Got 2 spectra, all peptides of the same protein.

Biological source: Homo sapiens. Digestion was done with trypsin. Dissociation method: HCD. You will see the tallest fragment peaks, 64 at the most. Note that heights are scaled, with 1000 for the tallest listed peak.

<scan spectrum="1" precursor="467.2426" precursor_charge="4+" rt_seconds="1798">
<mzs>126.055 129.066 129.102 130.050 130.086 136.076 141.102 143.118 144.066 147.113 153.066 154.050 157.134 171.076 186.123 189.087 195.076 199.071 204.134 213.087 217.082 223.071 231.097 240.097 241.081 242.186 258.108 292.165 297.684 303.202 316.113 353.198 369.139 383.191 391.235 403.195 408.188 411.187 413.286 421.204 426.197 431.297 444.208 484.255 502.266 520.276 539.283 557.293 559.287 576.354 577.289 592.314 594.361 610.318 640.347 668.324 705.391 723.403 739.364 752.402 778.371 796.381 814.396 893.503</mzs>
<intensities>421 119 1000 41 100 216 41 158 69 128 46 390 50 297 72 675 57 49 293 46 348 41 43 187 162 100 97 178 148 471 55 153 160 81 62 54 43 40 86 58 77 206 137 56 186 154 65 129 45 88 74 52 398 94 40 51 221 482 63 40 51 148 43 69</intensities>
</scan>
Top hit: SEEQLKEEGIEYKVGK (very strong)
Peak labels: y1-H2O (129.102) | y1-NH3 (130.086) | immonium Y (136.076) | y1 (147.113) | y2-H2O (186.123) | a2 (189.087) | b2-H2O (199.071) | y2 (204.134) | b2 (217.082) | internal EQ-H2O (240.097) | internal LK (242.186) | internal EQ (258.108) | internal YK (292.165) | y5 2+ (297.684) | y3 (303.202) | internal EEG (316.113) | y6-H2O 2+ (353.198) | internal YKV (391.235) | internal EYK-H2O (403.195) | y4-H2O (413.286) | internal EYK (421.204) | y4 (431.297) | internal KEEG (444.208) | internal EYKV (520.276) | y5 (594.361) | y11 2+ (640.347) | y6-H2O (705.391) | y6 (723.403) | y13-NH3 2+ (752.402) | y8 (893.503)

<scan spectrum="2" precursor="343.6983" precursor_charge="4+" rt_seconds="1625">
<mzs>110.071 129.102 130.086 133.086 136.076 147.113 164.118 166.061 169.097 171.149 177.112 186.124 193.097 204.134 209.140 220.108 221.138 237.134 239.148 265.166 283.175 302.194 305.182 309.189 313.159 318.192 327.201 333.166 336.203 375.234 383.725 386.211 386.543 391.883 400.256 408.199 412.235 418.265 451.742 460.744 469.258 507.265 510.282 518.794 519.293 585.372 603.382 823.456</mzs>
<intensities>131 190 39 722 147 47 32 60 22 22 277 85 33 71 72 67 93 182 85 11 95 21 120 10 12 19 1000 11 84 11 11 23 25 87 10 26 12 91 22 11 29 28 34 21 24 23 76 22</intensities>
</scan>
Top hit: VVHVNGYGKITGK (very strong)
Peak labels: immonium H (110.071) | y1-H2O (129.102) | y1-NH3 (130.086) | immonium Y (136.076) | y1 (147.113) | a2 (171.149) | y2-H2O (186.124) | y2 (204.134) | y6 2+ (302.194) | y3 (305.182) | b3-H2O (318.192) | b3 (336.203) | y7 2+ (383.725) | y11 3+ (391.883) | y4-H2O (400.256) | internal HVNG (408.199) | y8 2+ (412.235) | y4 (418.265) | y9-NH3 2+ (460.744) | y9 2+ (469.258) | y10-NH3 2+ (510.282) | y10 2+ (518.794) | y10 2+ M+1 (519.293) | y6-H2O (585.372) | y6 (603.382)

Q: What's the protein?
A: Dihydrolipoyl dehydrogenase, mitochondrial (DLD, P09622).

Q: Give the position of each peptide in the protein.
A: VVHVNGYGKITGK (147-159), SEEQLKEEGIEYKVGK (405-420).

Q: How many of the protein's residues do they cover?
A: Of 509 residues, they cover 29 (6%).